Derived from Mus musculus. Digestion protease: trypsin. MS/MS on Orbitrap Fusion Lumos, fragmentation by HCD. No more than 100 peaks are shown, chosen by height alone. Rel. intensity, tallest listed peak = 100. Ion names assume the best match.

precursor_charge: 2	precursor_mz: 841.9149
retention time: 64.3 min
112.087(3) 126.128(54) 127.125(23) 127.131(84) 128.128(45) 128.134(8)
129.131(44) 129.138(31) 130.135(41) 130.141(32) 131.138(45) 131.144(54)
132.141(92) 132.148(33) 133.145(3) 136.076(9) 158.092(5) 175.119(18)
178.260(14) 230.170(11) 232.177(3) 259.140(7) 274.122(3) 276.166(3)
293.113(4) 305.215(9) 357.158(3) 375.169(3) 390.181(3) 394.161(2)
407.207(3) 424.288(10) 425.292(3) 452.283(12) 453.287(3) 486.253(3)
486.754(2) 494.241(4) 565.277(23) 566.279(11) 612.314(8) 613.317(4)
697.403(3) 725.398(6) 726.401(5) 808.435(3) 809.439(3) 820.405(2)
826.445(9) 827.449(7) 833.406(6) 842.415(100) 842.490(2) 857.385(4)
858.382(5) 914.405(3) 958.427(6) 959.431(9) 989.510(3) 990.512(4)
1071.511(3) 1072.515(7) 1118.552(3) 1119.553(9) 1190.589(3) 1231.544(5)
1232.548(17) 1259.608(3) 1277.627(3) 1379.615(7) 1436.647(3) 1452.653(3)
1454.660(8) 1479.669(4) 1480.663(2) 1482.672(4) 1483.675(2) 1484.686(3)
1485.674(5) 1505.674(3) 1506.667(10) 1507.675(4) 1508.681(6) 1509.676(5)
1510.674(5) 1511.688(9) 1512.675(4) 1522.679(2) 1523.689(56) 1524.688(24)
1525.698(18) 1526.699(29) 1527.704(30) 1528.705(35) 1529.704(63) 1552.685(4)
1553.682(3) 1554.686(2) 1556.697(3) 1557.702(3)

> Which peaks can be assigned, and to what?
175.119	y1 +R
276.166	y2 +T
407.207	y3 +M
494.241	y4 +S
565.277	y5 +A
857.385	y7 +YE
958.427	y8 +T
1071.511	y9 +L
1231.544	y10 +C(+57.02)
452.283	b1 +(+304.21)-F
612.314	b2 +C(+57.02)
725.398	b3 +L
826.445	b4 +T
989.510	b5 +Y
1118.552	b6 +E
158.092	y1-17
259.140	y2-17
390.181	y3-17
808.435	b4-18
424.288	a1
697.403	a3
833.406	prec-17(2+)
357.158	int C(+57.02)LT-18
375.169	int C(+57.02)LT
394.161	int TYE
112.087	imm R-17
136.076	imm Y
305.215	intact tag
126.128	reporter ion
127.125	reporter ion
127.131	reporter ion
128.128	reporter ion
128.134	reporter ion
129.131	reporter ion
129.138	reporter ion
130.135	reporter ion
130.141	reporter ion
131.138	reporter ion
131.144	reporter ion
132.141	reporter ion
132.148	reporter ion
133.145	reporter ion
425.292	a1 13C
453.287	b1 13C
566.279	y5 13C
613.317	b2 13C
726.401	b3 13C
809.439	b4-18 13C
827.449	b4 13C
858.382	y7 13C
990.512	b5 13C

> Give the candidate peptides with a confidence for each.
(+304.21)-FC(+57.02)LTYEASMTR 99%

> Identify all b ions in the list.
b1, b2, b3, b4, b5 and b6.